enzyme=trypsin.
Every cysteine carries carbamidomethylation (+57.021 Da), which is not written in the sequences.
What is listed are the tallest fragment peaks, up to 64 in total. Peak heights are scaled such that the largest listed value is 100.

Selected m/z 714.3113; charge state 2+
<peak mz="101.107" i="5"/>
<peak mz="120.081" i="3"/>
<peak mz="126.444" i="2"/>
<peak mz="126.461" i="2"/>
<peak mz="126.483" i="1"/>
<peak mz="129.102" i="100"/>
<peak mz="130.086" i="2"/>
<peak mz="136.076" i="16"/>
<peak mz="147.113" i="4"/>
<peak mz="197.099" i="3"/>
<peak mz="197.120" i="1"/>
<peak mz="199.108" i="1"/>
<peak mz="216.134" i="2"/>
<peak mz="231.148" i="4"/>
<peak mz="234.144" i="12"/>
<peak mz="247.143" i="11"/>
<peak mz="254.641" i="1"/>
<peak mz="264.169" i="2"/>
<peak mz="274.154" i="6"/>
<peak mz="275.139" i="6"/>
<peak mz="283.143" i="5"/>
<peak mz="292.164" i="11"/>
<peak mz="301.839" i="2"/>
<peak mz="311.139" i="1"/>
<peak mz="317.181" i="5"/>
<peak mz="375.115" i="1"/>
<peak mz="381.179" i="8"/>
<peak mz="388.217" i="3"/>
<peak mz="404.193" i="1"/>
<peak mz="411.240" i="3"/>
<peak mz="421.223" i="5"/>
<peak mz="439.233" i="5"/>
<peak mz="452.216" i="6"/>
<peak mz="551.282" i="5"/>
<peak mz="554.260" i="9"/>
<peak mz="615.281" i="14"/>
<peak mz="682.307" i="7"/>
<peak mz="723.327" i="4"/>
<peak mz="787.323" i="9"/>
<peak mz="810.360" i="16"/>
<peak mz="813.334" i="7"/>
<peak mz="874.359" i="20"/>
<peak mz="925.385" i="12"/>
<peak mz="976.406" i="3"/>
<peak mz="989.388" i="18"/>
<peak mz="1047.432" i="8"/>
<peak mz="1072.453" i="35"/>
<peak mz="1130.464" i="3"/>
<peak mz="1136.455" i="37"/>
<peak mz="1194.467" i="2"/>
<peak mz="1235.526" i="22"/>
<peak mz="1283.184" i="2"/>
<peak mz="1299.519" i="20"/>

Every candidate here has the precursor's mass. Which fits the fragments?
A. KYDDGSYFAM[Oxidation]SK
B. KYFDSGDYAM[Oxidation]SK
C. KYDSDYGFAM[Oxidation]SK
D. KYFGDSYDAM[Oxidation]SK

Option B. The number of matched b and y ions is 10 for A, 17 for B, 10 for C and 12 for D.

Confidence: almost certain, 99%
Labelled peaks: a1 101.107, F immonium 120.081, y1-H2O 129.102, y1-NH3 130.086, Y immonium 136.076, y1 147.113, y2-H2O 216.134, y2 234.144, a2 264.169, b2-H2O 274.154, b2-NH3 275.139, int. YF-CO 283.143, b2 292.164, int. YF 311.139, y3-CH4SO 317.181, int. DSGD 375.115, y3 381.179, y4-CH4SO 388.217, a3 411.240, b3-H2O 421.223, b3 439.233, y4 452.216, y5-CH4SO 551.282, b4 554.260, y5 615.281, p-CH4SO²⁺ 682.307, y7-CH4SO 723.327, y7 787.323, y8-CH4SO 810.360, b7 813.334, y8 874.359, y9-CH4SO 925.385, b8 976.406, y9 989.388, b9 1047.432, y10-CH4SO 1072.453, y10 1136.455, b10 1194.467, y11-CH4SO 1235.526, y11 1299.519